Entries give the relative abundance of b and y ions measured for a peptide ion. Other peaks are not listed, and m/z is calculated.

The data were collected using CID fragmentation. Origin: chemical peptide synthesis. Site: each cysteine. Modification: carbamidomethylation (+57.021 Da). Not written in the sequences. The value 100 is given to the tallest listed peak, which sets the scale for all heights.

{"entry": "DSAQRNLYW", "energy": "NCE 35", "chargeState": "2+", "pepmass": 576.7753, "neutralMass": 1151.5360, "peaks": [[205.097, 23, "y1"], [279.635, 1, "b5++"], [368.160, 46, "y2"], [393.199, 4, "b7++"], [402.162, 2, "b4"], [475.746, 41, "y7++"], [481.245, 2, "y3"], [519.262, 1, "y8++"], [558.263, 8, "b5"], [595.287, 3, "y4"], [672.306, 5, "b6"], [751.389, 7, "y5"], [785.390, 64, "b7"], [879.447, 4, "y6"], [948.453, 100, "b8"]]}

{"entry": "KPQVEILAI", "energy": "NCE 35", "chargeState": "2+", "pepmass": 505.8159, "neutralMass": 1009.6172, "peaks": [[203.139, 20, "y2"], [226.155, 1, "b2"], [316.223, 5, "y3"], [404.750, 19, "b7++"], [429.307, 2, "y4"], [440.269, 100, "b8++"], [453.282, 5, "b4"], [558.350, 2, "y5"], [582.325, 4, "b5"], [695.409, 14, "b6"], [785.477, 1, "y7"], [808.493, 50, "b7"], [879.530, 64, "b8"]]}

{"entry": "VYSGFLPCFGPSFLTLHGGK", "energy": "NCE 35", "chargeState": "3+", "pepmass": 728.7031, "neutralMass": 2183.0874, "peaks": [[263.139, 6, "b2"], [350.171, 2, "b3"], [554.261, 4, "b5"], [557.306, 1, "y11++"], [612.346, 1, "y6"], [630.840, 1, "y12++"], [667.345, 11, "b6"], [710.856, 1, "y13++"], [759.382, 59, "y14++"], [815.924, 22, "y15++"], [889.458, 7, "y16++"], [917.969, 16, "y17++"], [961.485, 100, "y18++"], [962.477, 34, "b17++"], [1043.017, 4, "y19++"]]}

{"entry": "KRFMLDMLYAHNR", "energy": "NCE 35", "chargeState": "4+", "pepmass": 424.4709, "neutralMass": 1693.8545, "peaks": [[175.119, 8, "y1"], [213.614, 15, "y3++"], [249.133, 13, "y4++"], [258.473, 13, "y6+++"], [289.162, 18, "y2"], [302.153, 5, "y7+++"], [330.664, 38, "y5++"], [338.702, 8, "b5++"], [340.496, 5, "y8+++"], [345.854, 8, "b8+++"], [378.190, 18, "y9+++"], [387.206, 100, "y6++"], [396.215, 46, "b6++"], [426.221, 3, "y3"], [452.727, 56, "y7++"], [461.736, 8, "b7++"], [469.574, 5, "b11+++"], [497.258, 36, "y4"], [507.588, 5, "b12+++"], [510.240, 92, "y8++"], [518.278, 21, "b8++"], [522.927, 28, "y12+++"], [563.312, 3, "b4"], [566.782, 18, "y9++"], [599.809, 8, "b9++"], [632.302, 3, "y10++"], [635.328, 5, "b10++"], [660.321, 31, "y5"], [773.405, 5, "y6"]]}

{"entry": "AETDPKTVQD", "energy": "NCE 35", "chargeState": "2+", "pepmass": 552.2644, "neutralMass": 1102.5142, "peaks": [[201.087, 14, "b2"], [262.103, 4, "y2"], [302.135, 9, "b3"], [321.658, 2, "b6++"], [344.187, 1, "y6++"], [417.162, 25, "b4"], [421.716, 4, "b8++"], [452.225, 4, "y8++"], [462.219, 26, "y4"], [485.746, 100, "b9++"], [514.214, 9, "b5"], [516.746, 7, "y9++"], [642.309, 1, "b6"], [687.367, 31, "y6"], [743.357, 3, "b7"], [802.394, 4, "y7"], [842.425, 27, "b8"], [903.442, 22, "y8"], [970.484, 8, "b9"]]}

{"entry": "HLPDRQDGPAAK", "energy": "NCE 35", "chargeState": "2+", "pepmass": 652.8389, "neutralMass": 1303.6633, "peaks": [[218.150, 2, "y2"], [251.150, 50, "b2"], [421.728, 2, "y8++"], [443.261, 46, "y5"], [463.230, 7, "b4"], [508.749, 2, "b9++"], [527.767, 18, "y10++"], [544.268, 6, "b10++"], [558.288, 3, "y6"], [579.786, 25, "b11++"], [584.309, 14, "y11++"], [619.331, 1, "b5"], [686.347, 2, "y7"], [747.390, 4, "b6"], [842.448, 12, "y8"], [862.417, 52, "b7"], [919.438, 5, "b8"], [1054.528, 100, "y10"], [1158.565, 1, "b11"], [1167.612, 3, "y11"]]}

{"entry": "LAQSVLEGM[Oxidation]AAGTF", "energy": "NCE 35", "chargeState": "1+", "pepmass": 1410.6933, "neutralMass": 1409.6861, "peaks": [[613.265, 3, "y6"], [670.286, 8, "y7"], [741.414, 11, "b7"], [798.436, 8, "b8"], [799.329, 30, "y8"], [912.413, 27, "y9"], [945.471, 22, "b9"], [1011.482, 3, "y10"], [1016.508, 49, "b10"], [1087.545, 100, "b11"], [1098.514, 6, "y11"], [1144.567, 36, "b12"], [1226.572, 10, "y12"], [1245.614, 98, "b13"]]}

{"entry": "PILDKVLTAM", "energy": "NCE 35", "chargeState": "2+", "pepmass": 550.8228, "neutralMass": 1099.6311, "peaks": [[211.144, 28, "b2"], [221.095, 10, "y2"], [284.179, 2, "b5++"], [322.143, 7, "y3"], [324.228, 10, "b3"], [333.713, 2, "b6++"], [389.212, 3, "y7++"], [435.227, 5, "y4"], [439.255, 10, "b4"], [440.779, 10, "b8++"], [445.754, 14, "y8++"], [476.297, 36, "b9++"], [502.296, 7, "y9++"], [534.296, 17, "y5"], [567.350, 2, "b5"], [662.391, 5, "y6"], [666.419, 10, "b6"], [777.417, 22, "y7"], [779.503, 23, "b7"], [880.550, 22, "b8"], [890.502, 100, "y8"], [951.587, 16, "b9"], [1003.586, 3, "y9"]]}

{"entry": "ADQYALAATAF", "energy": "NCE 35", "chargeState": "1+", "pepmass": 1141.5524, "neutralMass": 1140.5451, "peaks": [[662.314, 10, "b6"], [733.352, 29, "b7"], [804.389, 61, "b8"], [905.436, 58, "b9"], [976.473, 100, "b10"]]}

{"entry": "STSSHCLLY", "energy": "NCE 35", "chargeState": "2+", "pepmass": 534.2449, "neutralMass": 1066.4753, "peaks": [[182.081, 37, "y1"], [189.087, 2, "b2"], [295.165, 16, "y2"], [387.166, 3, "b7++"], [440.205, 3, "y7++"], [443.708, 37, "b8++"], [500.210, 2, "b5"], [568.280, 1, "y4"], [773.325, 26, "b7"], [879.403, 6, "y7"], [886.409, 100, "b8"]]}